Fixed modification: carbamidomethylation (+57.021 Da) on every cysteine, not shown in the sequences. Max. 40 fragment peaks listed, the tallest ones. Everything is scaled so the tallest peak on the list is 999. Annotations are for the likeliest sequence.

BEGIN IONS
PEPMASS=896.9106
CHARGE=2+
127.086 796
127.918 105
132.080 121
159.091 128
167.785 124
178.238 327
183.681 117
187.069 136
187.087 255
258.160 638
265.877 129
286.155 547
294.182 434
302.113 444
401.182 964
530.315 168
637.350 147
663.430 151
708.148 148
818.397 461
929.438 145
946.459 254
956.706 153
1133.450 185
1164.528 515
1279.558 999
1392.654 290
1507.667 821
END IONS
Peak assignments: 159.091: immonium W, 258.160: a2, 286.155: b2, 294.182: y2, 302.113: internal-WD, 401.182: b3, 530.315: y4, 818.397: y6, 929.438: y7-NH3, 946.459: y7, 1164.528: y9, 1279.558: y10, 1392.654: y11, 1507.667: y12
Sequences that fit: {"VWDLDSMQCQHVFK": "99%"}
Mods: only the fixed ones
Elemental formula: C79H117N21O23S2
Monoisotopic mass: 1791.8073 Da
Error: -0.3 ppm
Intensity explained: 70%
Bonds covered: 8 of 13
Neutral mass: 1791.807 Da
Residues whose order the peaks leave open: V1-W2, S6-M7, C9-Q10, H11-V12, F13-K14

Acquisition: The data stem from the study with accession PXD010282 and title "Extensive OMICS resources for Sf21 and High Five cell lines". The study covers Spodoptera frugiperda and Trichoplusia ni. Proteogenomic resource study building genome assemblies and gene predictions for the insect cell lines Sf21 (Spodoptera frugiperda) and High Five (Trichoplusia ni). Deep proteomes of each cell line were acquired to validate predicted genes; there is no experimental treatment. Digestion: trypsin. Note that fragments of known charge are reported as if singly charged.